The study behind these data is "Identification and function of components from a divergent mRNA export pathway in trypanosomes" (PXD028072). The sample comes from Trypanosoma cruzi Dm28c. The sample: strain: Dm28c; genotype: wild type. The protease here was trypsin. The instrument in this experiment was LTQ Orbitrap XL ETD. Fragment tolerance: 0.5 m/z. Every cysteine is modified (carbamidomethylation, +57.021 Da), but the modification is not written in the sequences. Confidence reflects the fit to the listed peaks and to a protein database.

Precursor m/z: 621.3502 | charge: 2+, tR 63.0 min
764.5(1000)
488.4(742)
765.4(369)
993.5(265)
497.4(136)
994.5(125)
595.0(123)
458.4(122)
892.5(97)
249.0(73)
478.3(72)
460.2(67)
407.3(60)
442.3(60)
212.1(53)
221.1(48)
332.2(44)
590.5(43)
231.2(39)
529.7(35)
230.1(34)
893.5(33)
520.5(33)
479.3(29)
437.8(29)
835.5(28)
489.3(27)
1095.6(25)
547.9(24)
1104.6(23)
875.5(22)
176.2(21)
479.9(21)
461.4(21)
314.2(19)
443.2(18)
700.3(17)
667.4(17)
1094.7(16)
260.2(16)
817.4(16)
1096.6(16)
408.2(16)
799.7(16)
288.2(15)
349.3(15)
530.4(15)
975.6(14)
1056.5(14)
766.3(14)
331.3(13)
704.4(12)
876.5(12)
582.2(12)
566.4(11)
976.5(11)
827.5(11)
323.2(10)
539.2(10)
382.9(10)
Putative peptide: FTTQPFLFLK
How sure: very strong
Mods: none
Elemental formula: C63H92N12O14
Calculated mass: 1240.6856 Da
Precursor error: +0.2 ppm
Share of listed intensity explained: 79%
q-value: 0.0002
From protein: Flagellar attachment zone protein 1 conserved domain-containing protein (TCDM_05004, V5AZQ0)
Location: 749-758
Species: Trypanosoma cruzi
Measured neutral mass: 1240.686 Da
Peak assignments:
764.5(1000) [y6]
488.4(742) [y8-H2O^2]
765.4(369) [y6+i]
993.5(265) [y8]
497.4(136) [y8^2]
994.5(125) [y8+i]
595.0(123) [unassigned]
458.4(122) [unassigned]
892.5(97) [y7]
249.0(73) [b2]
478.3(72) [b4]
460.2(67) [b4-H2O]
407.3(60) [y3]
442.3(60) [unassigned]
212.1(53) [unassigned]
221.1(48) [a2]
332.2(44) [b3-H2O]
590.5(43) [unassigned]
231.2(39) [b2-H2O]
529.7(35) [unassigned]
230.1(34) [unassigned]
893.5(33) [y7+i]
520.5(33) [y4]
479.3(29) [b4+i]
437.8(29) [unassigned]
835.5(28) [b7]
489.3(27) [unassigned]
1095.6(25) [b9]
547.9(24) [y9^2]
1104.6(23) [unassigned]
875.5(22) [y7-NH3]
176.2(21) [unassigned]
479.9(21) [unassigned]
461.4(21) [unassigned]
314.2(19) [unassigned]
443.2(18) [unassigned]
700.3(17) [unassigned]
667.4(17) [unassigned]
1094.7(16) [unassigned]
260.2(16) [y2]
817.4(16) [unassigned]
1096.6(16) [b9+i]
408.2(16) [y3+i]
799.7(16) [unassigned]
288.2(15) [unassigned]
349.3(15) [unassigned]
530.4(15) [unassigned]
975.6(14) [unassigned]
1056.5(14) [unassigned]
766.3(14) [unassigned]
331.3(13) [unassigned]
704.4(12) [unassigned]
876.5(12) [y7-NH3+i]
582.2(12) [unassigned]
566.4(11) [unassigned]
976.5(11) [unassigned]
827.5(11) [unassigned]
323.2(10) [unassigned]
539.2(10) [unassigned]
382.9(10) [unassigned]